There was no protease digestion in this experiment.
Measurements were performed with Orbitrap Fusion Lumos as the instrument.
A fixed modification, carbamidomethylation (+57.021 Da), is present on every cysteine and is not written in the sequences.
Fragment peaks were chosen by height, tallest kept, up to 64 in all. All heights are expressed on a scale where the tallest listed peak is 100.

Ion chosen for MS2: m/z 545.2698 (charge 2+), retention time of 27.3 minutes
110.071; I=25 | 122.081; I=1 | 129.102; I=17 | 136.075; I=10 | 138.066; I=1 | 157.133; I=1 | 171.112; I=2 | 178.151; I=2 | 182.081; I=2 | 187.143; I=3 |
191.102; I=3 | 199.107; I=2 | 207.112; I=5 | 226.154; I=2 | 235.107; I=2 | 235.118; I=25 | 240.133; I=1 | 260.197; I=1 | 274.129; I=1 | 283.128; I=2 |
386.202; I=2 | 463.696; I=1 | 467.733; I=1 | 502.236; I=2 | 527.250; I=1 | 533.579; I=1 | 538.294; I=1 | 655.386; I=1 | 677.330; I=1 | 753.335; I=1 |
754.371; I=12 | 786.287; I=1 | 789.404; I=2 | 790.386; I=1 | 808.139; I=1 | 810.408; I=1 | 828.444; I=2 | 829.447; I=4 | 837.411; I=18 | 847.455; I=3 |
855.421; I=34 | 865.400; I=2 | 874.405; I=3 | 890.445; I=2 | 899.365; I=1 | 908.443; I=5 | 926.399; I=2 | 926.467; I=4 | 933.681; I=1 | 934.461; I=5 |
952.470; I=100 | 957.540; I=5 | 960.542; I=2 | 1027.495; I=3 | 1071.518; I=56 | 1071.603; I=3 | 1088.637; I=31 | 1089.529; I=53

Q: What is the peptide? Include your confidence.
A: HPTSERVTY (99%)

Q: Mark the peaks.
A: 110.071 = immonium H, 136.075 = immonium Y, 171.112 = int(PT-28), 182.081 = y1, 199.107 = int(PT), 235.118 = b2, 283.128 = y2, 467.733 = y8-18^2, 538.294 = y4, 754.371 = y6, 789.404 = b7-18, 790.386 = b7-17, 837.411 = y7-18, 855.421 = y7, 890.445 = b8-18, 934.461 = y8-18, 952.470 = y8, 1089.529 = p

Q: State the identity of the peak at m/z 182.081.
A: m/z 182.081 = y1; the last residue (Y), charge 1+.